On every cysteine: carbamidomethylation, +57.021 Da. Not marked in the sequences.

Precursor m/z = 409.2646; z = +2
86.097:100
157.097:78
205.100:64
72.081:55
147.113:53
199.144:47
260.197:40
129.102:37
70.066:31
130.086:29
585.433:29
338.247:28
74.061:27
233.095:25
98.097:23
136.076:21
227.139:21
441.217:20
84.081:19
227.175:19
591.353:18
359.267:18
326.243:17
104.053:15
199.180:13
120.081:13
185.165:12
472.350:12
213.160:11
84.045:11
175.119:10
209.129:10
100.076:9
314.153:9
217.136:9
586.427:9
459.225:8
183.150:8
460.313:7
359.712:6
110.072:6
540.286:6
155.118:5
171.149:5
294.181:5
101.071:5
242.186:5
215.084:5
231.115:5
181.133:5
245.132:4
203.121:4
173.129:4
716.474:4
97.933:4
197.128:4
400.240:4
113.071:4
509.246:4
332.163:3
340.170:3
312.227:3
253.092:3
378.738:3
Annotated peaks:
y1 +K	147.113
y2 +L	260.197
y3 +V	359.267
y4 +I	472.350
y5 +L	585.433
y6 +M	716.474
b2 +TM	233.095
y1-H2O	129.102
y1-NH3	130.086
y2-H2O	242.186
b2-H2O	215.084
a1	74.061
a2	205.100
int IV-CO	185.165
int LI-CO	199.180
int IV	213.160
int ML-CO	217.136
int LI	227.175
int ML	245.132
int LIV	326.243
immonium V	72.081
immonium K-NH3	84.081
immonium L/I	86.097
immonium M	104.053
Shortlist:
1) TMLIVLK - 99%
Formula: C38H72N8O9S
Share of listed intensity explained: 57%
Source protein: Aminoglycoside phosphotransferase domain-containing protein (NEMVEDRAFT_v1g207020, A7S596)
Position in protein: 67-73
Organism: Nematostella vectensis
Precursor neutral mass: 816.515 Da
Order taken from the database: none

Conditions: Taxonomy: Nematostella vectensis. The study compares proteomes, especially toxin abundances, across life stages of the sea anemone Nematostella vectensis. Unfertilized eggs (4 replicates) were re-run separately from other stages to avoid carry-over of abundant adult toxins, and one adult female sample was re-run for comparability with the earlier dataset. The protease used was trypsin. Mass spectrometer: Q Exactive. Fragmentation method: HCD.